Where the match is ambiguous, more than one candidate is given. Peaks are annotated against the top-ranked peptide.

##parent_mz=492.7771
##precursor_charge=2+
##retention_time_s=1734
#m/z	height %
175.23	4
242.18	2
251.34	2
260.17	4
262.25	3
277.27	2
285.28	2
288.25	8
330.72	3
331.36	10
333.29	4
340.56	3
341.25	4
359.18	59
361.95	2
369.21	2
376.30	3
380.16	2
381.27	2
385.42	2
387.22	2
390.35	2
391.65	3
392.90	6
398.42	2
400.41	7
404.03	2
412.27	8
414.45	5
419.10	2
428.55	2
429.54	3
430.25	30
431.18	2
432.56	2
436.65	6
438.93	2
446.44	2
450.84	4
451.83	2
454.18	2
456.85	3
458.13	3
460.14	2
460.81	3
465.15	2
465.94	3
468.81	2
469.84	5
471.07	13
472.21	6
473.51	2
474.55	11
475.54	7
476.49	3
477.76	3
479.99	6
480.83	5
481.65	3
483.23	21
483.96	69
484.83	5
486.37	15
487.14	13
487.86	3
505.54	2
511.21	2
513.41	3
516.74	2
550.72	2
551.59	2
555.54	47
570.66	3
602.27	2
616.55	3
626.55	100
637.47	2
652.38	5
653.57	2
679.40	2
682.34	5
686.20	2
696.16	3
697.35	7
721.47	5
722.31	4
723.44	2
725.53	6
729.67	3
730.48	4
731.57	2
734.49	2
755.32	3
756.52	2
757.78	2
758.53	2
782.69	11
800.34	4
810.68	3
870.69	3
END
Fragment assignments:
* 260.17 = b3
* 288.25 = y2
* 331.36 = a4
* 341.25 = b4-18
* 359.18 = b4
* 412.27 = b5-18
* 430.25 = b5
* 431.18 = b5 iso1
* 483.96 = prec-18^2+
* 555.54 = y5
* 626.55 = y6
* 679.40 = b8-18
* 697.35 = b8
* 725.53 = y7
* 782.69 = y8
Peptide candidates:
  DSGVAPGILR (confidence 99%)
Precursor mass error: -0.4 ppm; Matched intensity: 54%; Order not shown by the fragments: D1-S2, P6-I8, L9-R10

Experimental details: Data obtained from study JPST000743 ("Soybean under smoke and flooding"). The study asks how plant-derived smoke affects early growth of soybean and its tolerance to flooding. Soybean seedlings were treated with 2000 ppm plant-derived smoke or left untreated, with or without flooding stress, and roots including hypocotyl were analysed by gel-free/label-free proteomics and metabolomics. Recorded for this sample: organism: Glycine max. Protease: trypsin. Acquisition was done on LTQ Orbitrap. The fragment scans are low resolution (about ±0.5 m/z).